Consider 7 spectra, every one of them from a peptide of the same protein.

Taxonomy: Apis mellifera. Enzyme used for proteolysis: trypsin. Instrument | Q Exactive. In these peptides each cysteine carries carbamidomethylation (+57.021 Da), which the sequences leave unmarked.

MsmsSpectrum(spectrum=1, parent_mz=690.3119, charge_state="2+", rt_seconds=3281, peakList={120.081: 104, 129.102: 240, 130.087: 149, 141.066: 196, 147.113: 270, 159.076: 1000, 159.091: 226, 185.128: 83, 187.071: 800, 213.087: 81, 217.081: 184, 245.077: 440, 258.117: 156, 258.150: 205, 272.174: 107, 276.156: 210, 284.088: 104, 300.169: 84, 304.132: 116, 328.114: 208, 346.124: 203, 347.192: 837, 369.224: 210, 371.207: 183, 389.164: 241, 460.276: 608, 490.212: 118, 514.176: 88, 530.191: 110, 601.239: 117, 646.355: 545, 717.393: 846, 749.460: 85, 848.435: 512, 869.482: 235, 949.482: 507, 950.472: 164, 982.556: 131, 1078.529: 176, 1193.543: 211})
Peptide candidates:
- DADETMAWIAEK - 99%
Peak labels:
* 129.10 = y(1)-H2O
* 130.09 = y(1)-NH3
* 147.11 = y(1)
* 159.08 = a(2)
* 159.09 = Imm-W
* 185.13 = internal-IA
* 187.07 = b(2)
* 217.08 = internal-DE-CO
* 245.08 = internal-DE
* 272.17 = internal-WI-CO
* 276.16 = y(2)
* 284.09 = b(3)-H2O
* 300.17 = internal-WI
* 304.13 = internal-TMA
* 328.11 = internal-DET-H2O
* 346.12 = internal-DET
* 347.19 = y(3)
* 371.21 = internal-AWI
* 389.16 = internal-MAW
* 460.28 = y(4)
* 490.21 = internal-TMAW
* 514.18 = b(5)-H2O
* 646.36 = y(5)
* 717.39 = y(6)
* 848.44 = y(7)
* 949.48 = y(8)
* 1078.53 = y(9)
* 1193.54 = y(10)

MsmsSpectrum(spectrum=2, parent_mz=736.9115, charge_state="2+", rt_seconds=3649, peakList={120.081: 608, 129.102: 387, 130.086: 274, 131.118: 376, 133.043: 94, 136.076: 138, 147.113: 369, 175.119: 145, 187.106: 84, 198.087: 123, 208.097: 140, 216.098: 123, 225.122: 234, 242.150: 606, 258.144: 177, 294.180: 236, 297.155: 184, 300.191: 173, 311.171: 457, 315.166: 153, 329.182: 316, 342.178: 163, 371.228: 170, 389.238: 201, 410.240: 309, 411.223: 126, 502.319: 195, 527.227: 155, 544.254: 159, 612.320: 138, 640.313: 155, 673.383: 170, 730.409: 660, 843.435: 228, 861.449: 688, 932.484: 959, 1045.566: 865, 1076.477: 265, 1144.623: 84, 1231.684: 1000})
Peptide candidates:
- IQSVLAMGGNLIEK - 99%
Peak labels:
* 129.10 = y(1)-H2O
* 130.09 = y(1)-NH3
* 147.11 = y(1)
* 187.11 = internal-SV
* 198.09 = internal-QS-H2O
* 216.10 = internal-QS
* 225.12 = b(2)-NH3
* 242.15 = b(2)
* 258.14 = y(2)-H2O
* 297.16 = internal-QSV-H2O
* 300.19 = internal-SVL
* 311.17 = b(3)-H2O
* 315.17 = internal-QSV
* 329.18 = b(3)
* 342.18 = internal-GGNL
* 371.23 = y(3)-H2O
* 389.24 = y(3)
* 410.24 = b(4)-H2O
* 411.22 = b(4)-NH3
* 502.32 = y(4)
* 673.38 = y(6)
* 730.41 = y(7)
* 843.44 = y(8)-H2O
* 861.45 = y(8)
* 932.48 = y(9)
* 1045.57 = y(10)
* 1144.62 = y(11)
* 1231.68 = y(12)

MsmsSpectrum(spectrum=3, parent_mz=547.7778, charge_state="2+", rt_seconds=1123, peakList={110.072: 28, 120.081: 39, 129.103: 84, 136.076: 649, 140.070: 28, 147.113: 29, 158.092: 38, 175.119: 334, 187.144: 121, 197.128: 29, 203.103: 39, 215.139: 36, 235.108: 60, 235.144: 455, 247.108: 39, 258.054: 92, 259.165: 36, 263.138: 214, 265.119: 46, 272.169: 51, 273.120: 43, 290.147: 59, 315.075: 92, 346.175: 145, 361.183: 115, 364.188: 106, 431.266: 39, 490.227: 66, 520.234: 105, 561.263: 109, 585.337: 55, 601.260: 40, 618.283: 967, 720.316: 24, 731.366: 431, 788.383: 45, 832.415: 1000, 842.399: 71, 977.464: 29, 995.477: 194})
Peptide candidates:
- VYTLGAEADR - 99%
Peak labels:
* 136.08 = Imm-Y
* 158.09 = y(1)-NH3
* 175.12 = y(1)
* 187.14 = internal-TL-CO
* 197.13 = internal-TL-H2O
* 215.14 = internal-TL
* 235.14 = a(2)
* 247.11 = internal-YT-H2O
* 263.14 = b(2)
* 265.12 = internal-YT
* 273.12 = y(2)-NH3
* 290.15 = y(2)
* 346.18 = b(3)-H2O
* 361.18 = y(3)
* 364.19 = b(3)
* 490.23 = y(4)
* 561.26 = y(5)
* 601.26 = y(6)-NH3
* 618.28 = y(6)
* 731.37 = y(7)
* 832.42 = y(8)
* 977.46 = y(9)-H2O
* 995.48 = y(9)

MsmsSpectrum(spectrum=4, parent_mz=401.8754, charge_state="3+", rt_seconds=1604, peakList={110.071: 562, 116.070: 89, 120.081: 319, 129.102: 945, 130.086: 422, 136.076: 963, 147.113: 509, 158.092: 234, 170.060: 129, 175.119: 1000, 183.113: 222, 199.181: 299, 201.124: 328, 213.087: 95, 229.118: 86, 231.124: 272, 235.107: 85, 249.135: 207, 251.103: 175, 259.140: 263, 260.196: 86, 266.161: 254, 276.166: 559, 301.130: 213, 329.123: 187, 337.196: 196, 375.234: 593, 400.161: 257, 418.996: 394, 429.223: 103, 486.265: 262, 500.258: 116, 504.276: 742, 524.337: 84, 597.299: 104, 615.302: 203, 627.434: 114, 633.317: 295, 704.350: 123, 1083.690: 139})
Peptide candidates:
- KHYAAEEVTR - 99%
Peak labels:
* 110.07 = Imm-H
* 136.08 = Imm-Y
* 158.09 = y(1)-NH3
* 175.12 = y(1)
* 183.11 = internal-VT-H2O
* 201.12 = internal-VT
* 229.12 = internal-EV
* 235.11 = internal-YA
* 249.14 = b(2)-NH3
* 259.14 = y(2)-NH3
* 266.16 = b(2)
* 276.17 = y(2)
* 301.13 = internal-HY
* 375.23 = y(3)
* 429.22 = b(3)
* 486.27 = y(4)-H2O
* 500.26 = b(4)
* 504.28 = y(4)
* 615.30 = y(5)-H2O
* 633.32 = y(5)
* 704.35 = y(6)

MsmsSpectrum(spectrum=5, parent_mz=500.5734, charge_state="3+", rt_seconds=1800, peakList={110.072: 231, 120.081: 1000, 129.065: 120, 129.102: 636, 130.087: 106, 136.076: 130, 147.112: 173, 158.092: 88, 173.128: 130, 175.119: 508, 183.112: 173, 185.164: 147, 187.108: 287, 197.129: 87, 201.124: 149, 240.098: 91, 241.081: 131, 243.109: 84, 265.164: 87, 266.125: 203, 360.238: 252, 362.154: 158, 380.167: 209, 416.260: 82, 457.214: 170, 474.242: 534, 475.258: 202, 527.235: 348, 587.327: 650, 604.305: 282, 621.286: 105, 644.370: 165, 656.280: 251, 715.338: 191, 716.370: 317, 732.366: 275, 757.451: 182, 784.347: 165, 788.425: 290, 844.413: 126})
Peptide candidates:
- HQNFEQELNANR - 99%
Peak labels:
* 110.07 = Imm-H
* 120.08 = Imm-F
* 158.09 = y(1)-NH3
* 175.12 = y(1)
* 243.11 = internal-QN
* 266.13 = b(2)
* 362.15 = b(3)-H2O
* 380.17 = b(3)
* 457.21 = y(4)-NH3
* 474.24 = y(4)
* 527.24 = b(4)
* 587.33 = y(5)
* 656.28 = b(5)
* 716.37 = y(6)

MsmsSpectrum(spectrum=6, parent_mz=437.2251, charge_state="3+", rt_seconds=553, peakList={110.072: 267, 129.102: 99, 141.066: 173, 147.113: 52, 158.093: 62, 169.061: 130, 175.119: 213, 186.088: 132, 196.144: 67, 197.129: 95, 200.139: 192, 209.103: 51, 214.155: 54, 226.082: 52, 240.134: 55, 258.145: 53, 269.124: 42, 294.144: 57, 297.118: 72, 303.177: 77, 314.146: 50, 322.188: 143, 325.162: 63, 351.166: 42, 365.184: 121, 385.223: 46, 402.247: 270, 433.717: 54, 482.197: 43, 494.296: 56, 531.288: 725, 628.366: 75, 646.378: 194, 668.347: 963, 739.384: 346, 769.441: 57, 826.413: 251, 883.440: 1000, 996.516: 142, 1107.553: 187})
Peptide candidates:
- ANQLGSAHEVQR - 99%
Peak labels:
* 110.07 = Imm-H
* 158.09 = a(2)
* 169.06 = b(2)-NH3
* 175.12 = y(1)
* 186.09 = b(2)
* 209.10 = internal-AH
* 240.13 = internal-LGS-H2O
* 258.15 = internal-LGS
* 297.12 = b(3)-NH3
* 303.18 = y(2)
* 314.15 = b(3)
* 385.22 = y(3)-NH3
* 402.25 = y(3)
* 531.29 = y(4)
* 668.35 = y(5)
* 739.38 = y(6)
* 826.41 = y(7)
* 883.44 = y(8)
* 996.52 = y(9)
* 1107.55 = y(10)-NH3

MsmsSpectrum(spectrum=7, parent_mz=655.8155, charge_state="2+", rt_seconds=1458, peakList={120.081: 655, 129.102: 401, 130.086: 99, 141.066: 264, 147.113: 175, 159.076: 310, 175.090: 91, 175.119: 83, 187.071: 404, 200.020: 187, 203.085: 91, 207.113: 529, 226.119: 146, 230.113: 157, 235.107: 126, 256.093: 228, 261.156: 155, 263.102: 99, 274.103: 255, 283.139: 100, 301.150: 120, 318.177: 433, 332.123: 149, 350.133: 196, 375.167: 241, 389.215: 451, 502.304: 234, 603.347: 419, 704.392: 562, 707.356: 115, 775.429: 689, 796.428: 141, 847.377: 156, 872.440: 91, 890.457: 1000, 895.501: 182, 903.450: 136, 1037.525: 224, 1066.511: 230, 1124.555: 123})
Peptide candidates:
- ADSFDATTLAGNK - 99%
Peak labels:
* 120.08 = Imm-F
* 129.10 = y(1)-H2O
* 130.09 = y(1)-NH3
* 147.11 = y(1)
* 159.08 = a(2)
* 187.07 = b(2)
* 207.11 = internal-SF-CO
* 235.11 = internal-SF
* 256.09 = b(3)-H2O
* 261.16 = y(2)
* 263.10 = internal-FD
* 274.10 = b(3)
* 301.15 = y(3)-NH3
* 318.18 = y(3)
* 332.12 = internal-DSF-H2O
* 350.13 = internal-DSF
* 389.22 = y(4)
* 603.35 = y(6)
* 704.39 = y(7)
* 775.43 = y(8)
* 872.44 = y(9)-H2O
* 890.46 = y(9)
* 1037.53 = y(10)
* 1124.56 = y(11)

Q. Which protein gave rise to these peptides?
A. Spectrin alpha chain isoform X1 (551291, A0A7M7IGA1).